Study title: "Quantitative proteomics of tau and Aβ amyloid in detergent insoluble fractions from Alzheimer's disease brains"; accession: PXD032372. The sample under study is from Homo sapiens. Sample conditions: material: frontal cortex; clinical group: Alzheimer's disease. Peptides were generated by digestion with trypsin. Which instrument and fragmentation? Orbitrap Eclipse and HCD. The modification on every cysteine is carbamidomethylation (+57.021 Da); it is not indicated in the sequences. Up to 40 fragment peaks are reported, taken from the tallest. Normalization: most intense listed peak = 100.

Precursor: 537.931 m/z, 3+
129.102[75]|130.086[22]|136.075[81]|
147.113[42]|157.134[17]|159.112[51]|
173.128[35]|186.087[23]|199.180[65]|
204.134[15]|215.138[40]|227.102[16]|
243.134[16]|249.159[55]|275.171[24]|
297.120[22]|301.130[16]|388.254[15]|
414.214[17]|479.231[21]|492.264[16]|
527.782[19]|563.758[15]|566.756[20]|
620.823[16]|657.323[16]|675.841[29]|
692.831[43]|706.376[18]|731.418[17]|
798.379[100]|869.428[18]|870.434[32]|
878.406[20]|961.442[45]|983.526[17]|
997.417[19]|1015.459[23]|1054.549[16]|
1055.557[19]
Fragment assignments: 136.075: immonium Y | 129.102: y(1)-H2O | 159.112: y(3)²⁺ | 147.113: y(1) | 130.086: y(1)-NH3 | 566.756: b(9)²⁺ | 706.376: y(6) | 414.214: b(3) | 301.130: b(2) | 204.134: y(2)
Likeliest peptide: HYLHPEEPEYLGK (very strong)
PTMs: none
Elemental formula: C75H106N18O22
Share of listed intensity explained: 30%
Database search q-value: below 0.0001
From protein: Calmodulin-regulated spectrin-associated protein 1 (CAMSAP1, Q5T5Y3)